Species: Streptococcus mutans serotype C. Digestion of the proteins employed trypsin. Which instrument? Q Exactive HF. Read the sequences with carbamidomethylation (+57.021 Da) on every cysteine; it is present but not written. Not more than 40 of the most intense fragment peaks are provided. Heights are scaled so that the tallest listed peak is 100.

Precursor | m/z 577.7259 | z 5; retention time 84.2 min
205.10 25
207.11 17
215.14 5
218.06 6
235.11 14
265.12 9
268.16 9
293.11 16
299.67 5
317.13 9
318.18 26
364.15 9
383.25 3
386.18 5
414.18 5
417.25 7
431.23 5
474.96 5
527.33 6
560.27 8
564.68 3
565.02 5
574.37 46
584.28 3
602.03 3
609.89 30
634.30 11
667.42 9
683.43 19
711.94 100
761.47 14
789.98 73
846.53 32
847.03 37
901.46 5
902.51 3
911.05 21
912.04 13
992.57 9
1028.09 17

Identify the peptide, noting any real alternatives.
GFIVGCPVAYELGVGFAPVRKPGKLPR
Estimated confidence: confident

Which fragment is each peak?
b2 (205.10), int(AY-28) (207.11), int(GC) (218.06), int(AY) (235.11), int(YE-28) (265.12), int(PVA) (268.16), int(YE) (293.11), int(VGC) (317.13), b3 (318.18), int(AYE) (364.15), y10(3+) (383.25), int(VGCP) (414.18), b4 (417.25), int(PVAY) (431.23), y13(3+) (474.96), int(PVAYE) (560.27), y16(3+) (564.68), y16(3+) M+1 (565.02), y10(2+) (574.37), y11(2+) (609.89), b6 (634.30), y6 (667.42), y12(2+) (683.43), y13(2+) (711.94), y14(2+) (761.47), y15(2+) (789.98), y16(2+) (846.53), y16(2+) M+1 (847.03), b9 (901.46), y17(2+) (911.05), y18(2+) (992.57), y19(2+) (1028.09)

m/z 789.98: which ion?
m/z 789.98 = y15(2+); the last 15 residues (GVGFAPVRKPGKLPR), charge 2+.